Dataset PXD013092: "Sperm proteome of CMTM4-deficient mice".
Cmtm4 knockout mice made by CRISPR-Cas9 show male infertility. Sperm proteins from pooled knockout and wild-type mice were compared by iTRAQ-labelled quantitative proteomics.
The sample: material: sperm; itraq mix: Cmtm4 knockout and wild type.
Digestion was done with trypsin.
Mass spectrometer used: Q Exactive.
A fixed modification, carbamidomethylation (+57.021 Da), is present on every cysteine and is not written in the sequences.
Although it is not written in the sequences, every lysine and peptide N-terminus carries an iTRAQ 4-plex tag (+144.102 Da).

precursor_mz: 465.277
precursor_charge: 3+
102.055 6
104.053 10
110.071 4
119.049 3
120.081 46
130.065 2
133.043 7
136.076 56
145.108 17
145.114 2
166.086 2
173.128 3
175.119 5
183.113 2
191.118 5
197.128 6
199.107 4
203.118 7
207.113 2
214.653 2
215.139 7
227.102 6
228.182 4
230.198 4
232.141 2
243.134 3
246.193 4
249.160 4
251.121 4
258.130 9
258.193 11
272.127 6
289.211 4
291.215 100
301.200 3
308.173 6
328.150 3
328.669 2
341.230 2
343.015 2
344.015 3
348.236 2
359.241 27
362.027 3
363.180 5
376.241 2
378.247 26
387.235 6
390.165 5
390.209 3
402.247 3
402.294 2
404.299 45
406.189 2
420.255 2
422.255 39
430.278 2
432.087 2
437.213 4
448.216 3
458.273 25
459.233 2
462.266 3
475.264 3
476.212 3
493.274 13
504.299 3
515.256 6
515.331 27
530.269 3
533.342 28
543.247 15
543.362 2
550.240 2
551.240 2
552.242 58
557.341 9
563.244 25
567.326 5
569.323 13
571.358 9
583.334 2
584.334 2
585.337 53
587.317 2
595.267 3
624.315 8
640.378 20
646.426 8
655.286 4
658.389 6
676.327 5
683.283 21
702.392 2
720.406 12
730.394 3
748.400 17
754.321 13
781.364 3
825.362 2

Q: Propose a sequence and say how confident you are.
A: LTPEYLELK
Confidence: 99%

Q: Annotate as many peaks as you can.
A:
291.22: y1
404.30: y2
533.34: y3
646.43: y4
258.19: b1
359.24: b2
585.34: b4
748.40: b5
515.33: y3-H2O
341.23: b2-H2O
567.33: b4-H2O
730.39: b5-H2O
230.20: a1
557.34: a4
720.41: a5
328.15: int TPE
390.17: int PEY
102.06: imm. E
136.08: imm. Y
145.11: intact tag

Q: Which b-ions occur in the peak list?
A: b1, b2, b4 and b5.